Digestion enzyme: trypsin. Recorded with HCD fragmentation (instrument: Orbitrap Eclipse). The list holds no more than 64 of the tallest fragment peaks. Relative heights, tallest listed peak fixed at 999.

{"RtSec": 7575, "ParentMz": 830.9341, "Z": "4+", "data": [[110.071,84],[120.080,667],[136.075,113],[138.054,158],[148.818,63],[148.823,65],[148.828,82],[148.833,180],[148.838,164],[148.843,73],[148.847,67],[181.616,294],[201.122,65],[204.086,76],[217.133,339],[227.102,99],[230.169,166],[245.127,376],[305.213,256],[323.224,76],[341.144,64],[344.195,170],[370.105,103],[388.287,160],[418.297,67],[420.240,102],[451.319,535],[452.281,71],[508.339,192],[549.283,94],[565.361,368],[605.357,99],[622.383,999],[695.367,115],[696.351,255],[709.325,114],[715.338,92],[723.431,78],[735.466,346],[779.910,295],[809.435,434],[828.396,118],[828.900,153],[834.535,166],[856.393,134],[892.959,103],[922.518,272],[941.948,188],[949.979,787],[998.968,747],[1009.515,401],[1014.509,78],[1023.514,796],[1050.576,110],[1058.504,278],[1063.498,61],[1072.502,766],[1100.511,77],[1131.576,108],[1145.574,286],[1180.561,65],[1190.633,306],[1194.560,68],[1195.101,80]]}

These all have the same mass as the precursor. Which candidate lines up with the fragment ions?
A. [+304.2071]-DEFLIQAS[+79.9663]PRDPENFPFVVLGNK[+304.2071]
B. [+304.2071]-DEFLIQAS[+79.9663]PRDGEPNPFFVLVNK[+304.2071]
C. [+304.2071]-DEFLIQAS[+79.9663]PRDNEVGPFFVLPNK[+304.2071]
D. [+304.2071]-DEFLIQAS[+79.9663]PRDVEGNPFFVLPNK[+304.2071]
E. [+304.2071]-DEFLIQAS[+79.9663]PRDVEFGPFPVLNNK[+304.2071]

Candidate A.

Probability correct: 99%
Fragment matches:
ion	m/z
immonium F	120.080
int. FP-CO	217.133
int. PE	227.102
int. FP	245.127
tag ion	305.213
int. PEN	341.144
int. PFV	344.195
b1+	420.240
y1+	451.319
b2+	549.283
y2+	565.361
y3-NH3+	605.357
y3+	622.383
b3+	696.351
int. PRDPEN	709.325
y4+	735.466
b11-H3PO4++	779.910
b4+	809.435
b11++	828.900
y5+	834.535
b13-H3PO4++	892.959
b5+	922.518
b13++	941.948
b14-H3PO4++	949.979
b14++	998.968
b15-H3PO4++	1023.514
b6+	1050.576
b15-H2O++	1063.498
b15++	1072.502
b17-H3PO4++	1145.574
b8-H3PO4+	1190.633
b17++	1194.560
b18-H3PO4++	1195.101